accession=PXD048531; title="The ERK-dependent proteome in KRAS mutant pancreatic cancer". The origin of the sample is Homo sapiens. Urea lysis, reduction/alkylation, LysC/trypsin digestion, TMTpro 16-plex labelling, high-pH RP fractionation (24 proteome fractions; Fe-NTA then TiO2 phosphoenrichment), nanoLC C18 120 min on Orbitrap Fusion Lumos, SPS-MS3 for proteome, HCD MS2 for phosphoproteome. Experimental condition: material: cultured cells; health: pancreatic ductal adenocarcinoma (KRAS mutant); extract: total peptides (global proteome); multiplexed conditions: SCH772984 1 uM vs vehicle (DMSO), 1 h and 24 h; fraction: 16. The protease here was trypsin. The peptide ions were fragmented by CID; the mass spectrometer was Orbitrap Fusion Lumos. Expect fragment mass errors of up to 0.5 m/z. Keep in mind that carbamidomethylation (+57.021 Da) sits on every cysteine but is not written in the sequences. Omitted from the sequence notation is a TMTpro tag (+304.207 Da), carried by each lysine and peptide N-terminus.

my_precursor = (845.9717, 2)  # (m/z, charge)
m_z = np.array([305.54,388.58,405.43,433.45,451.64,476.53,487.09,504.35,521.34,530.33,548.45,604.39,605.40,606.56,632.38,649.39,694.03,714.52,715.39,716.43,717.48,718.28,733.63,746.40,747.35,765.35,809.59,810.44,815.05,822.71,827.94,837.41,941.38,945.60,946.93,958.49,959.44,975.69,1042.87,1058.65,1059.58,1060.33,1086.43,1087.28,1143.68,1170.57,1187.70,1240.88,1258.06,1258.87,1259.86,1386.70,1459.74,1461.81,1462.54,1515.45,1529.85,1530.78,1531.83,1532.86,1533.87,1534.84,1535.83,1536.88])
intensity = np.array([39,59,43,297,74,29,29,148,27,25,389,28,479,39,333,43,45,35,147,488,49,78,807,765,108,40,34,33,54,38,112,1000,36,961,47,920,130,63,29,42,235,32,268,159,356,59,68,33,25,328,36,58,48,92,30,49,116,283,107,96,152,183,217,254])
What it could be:
1) QAQNPDQGPK	secure
Chemical formula: C60[13C]14H121N17[15N]4O23
Calculated mass: 1689.9295 Da
Precursor mass error: -0.4 ppm
Explained intensity: 72%
Cleavages seen: 7 of 9
Source protein: Adaptin ear-binding coat-associated protein 2 (NECAP2, Q9NVZ3)
Species: Homo sapiens
Ions assigned:
ion	m/z
a1	405.43
b1 or y1-H2O	433.45
b2	504.35
y7-H2O++	521.34
y2	548.45
a3	604.39
y3	605.40
y3 isotope	606.56
b3	632.38
y4-H2O	715.39
y4-NH3	716.43
y4-NH3 isotope	717.48
y4	733.63
b4	746.40
b4 isotope	747.35
parent-H2O++	837.41
y6	945.60
b6	958.49
b6 isotope	959.44
a7	1058.65
y7	1059.58
b8	1143.68
y8-NH3	1170.57
y8	1187.70
y9	1258.87
y9 isotope	1259.86